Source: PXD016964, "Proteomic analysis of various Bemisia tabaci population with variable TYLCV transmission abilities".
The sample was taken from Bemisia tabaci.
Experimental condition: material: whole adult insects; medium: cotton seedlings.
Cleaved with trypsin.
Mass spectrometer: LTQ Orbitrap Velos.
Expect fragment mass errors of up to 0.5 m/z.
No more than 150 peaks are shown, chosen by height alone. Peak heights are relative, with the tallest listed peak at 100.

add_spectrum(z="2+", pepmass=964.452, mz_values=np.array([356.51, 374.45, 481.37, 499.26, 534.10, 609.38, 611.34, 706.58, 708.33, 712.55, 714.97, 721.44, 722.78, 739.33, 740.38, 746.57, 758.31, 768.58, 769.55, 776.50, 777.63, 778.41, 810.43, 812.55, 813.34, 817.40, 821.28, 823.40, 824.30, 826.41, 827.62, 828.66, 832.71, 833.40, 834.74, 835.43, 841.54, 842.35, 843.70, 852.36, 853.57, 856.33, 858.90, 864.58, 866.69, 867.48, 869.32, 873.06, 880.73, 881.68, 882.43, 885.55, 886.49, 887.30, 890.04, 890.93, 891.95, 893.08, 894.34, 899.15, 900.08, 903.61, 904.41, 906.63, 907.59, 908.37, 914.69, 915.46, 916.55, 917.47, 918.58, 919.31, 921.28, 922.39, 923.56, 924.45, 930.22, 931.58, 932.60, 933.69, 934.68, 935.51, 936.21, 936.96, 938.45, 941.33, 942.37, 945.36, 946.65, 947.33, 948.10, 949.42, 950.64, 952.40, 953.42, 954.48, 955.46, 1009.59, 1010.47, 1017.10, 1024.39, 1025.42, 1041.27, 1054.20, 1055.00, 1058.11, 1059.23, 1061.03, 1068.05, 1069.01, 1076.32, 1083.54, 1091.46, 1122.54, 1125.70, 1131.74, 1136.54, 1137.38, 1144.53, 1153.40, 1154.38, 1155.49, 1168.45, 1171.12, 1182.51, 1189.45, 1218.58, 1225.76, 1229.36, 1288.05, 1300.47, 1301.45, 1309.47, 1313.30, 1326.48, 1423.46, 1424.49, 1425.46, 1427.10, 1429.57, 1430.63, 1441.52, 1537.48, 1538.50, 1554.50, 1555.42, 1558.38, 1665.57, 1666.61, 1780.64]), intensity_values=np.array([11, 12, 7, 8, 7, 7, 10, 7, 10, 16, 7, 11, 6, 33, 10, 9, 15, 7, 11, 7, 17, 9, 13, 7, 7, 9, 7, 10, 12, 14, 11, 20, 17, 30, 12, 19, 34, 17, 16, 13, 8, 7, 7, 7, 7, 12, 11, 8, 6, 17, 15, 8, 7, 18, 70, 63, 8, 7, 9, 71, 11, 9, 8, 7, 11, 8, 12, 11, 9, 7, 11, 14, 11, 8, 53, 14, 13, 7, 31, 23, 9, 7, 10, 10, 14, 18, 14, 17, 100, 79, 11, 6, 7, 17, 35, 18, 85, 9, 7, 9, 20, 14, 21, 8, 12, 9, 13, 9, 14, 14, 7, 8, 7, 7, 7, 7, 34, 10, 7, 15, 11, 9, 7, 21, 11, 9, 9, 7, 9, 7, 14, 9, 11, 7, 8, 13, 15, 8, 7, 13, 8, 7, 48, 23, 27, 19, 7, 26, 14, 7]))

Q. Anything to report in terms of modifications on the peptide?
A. Yes, the following: oxidation on M6.

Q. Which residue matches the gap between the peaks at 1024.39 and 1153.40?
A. The distance between the peaks is 129.01, which fits the residue mass of glutamate (E), 129.04.

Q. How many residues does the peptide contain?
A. 16 residues in total.

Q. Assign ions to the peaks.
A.
739.33	y6
852.36	y7
953.42	y8
1024.39	y9
1153.40	y10
1300.47	y11
1429.57	y12
499.26	b4
1076.32	b9
1189.45	b10
1326.48	b11
1441.52	b12
1554.50	b13
899.15	b15^2+
758.31	b6-17
887.30	b7-17
1309.47	b11-17
1423.46	b12-18
1424.49	b12-17
1665.57	b14-17
955.46	precursor-18^2+
740.38	y6 M+1
954.48	y8 M+1
1025.42	y9 M+1
1154.38	y10 M+1
1301.45	y11 M+1
1425.46	b12-17 M+1
1430.63	y12 M+1
1555.42	b13 M+1
1666.61	b14-17 M+1

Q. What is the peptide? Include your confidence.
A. QLQEEM(ox)EATLHDIQNI (near certain)